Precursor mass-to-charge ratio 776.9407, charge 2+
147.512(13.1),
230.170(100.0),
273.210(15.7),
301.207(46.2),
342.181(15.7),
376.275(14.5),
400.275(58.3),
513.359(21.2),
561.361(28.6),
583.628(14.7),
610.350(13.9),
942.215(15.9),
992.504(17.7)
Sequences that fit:
#1 [+229.1629]-AVLSNYDANK[+229.1629] (99%)
Mods: a TMT 6/10/11-plex tag on the N-terminus and a TMT 6/10/11-plex tag on K10
Monoisotopic mass: 1551.8663 Da
Bond coverage: 5 of 9
From protein: Epidermal growth factor receptor (EGFR, P00533)
Organism: Homo sapiens
Neutral mass: 1551.867 Da
Stretches of unproven order: S4-D7, A8-N9
Fragment ions: [(376.275, "y1"), (561.361, "y3"), (301.207, "b1"), (400.275, "b2"), (513.359, "b3"), (273.210, "a1"), (230.170, "tag ion")]

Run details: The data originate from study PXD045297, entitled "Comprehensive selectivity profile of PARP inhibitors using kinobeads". The sample was prepared from Homo sapiens. Experimental condition: material: lysate mix of HEK293, K-562, HepG2 cells and placenta; method: kinobeads pull-down, TMT labelled. Digestion was done with trypsin.